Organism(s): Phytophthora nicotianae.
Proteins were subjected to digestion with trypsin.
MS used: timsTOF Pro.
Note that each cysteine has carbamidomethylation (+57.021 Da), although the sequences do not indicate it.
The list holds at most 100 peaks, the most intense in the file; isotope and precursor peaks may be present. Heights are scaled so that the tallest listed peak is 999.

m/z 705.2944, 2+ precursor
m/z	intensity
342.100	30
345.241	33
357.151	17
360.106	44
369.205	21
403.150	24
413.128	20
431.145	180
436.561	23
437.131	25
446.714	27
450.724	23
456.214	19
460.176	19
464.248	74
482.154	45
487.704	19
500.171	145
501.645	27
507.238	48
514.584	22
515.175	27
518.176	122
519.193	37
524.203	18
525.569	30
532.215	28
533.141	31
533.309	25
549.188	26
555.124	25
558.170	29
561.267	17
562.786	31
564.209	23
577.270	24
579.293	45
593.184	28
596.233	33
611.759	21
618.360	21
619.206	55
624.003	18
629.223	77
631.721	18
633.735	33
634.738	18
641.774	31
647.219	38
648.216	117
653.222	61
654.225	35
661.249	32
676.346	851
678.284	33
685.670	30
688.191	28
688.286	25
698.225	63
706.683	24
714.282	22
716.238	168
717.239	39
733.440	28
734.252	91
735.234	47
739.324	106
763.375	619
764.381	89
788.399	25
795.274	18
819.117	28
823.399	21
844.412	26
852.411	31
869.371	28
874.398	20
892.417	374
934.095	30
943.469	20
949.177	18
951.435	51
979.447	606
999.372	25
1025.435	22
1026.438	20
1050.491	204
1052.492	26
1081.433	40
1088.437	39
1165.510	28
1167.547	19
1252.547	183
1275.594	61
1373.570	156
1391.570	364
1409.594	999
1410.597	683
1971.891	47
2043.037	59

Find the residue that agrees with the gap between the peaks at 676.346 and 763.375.
The peaks are 87.029 apart, matching serine (S) with residue mass 87.032.

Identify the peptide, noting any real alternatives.
EDDASESPDAAFR
Match confidence: 0.99

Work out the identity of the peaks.
360.106  b3
403.150  a4
413.128  b4-H2O
431.145  b4
446.714  y8^2
518.176  b5
579.293  y5
647.219  b6
676.346  y6
716.238  b7-H2O
717.239  b7-H2O M+1
734.252  b7
763.375  y7
764.381  y7 M+1
892.417  y8
979.447  y9
1050.491  y10
1165.510  y11
1409.594  precursor
1410.597  precursor M+1

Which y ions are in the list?
y5, y6, y7, y8, y9, y10 and y11.

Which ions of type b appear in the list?
b3, b4, b5, b6 and b7.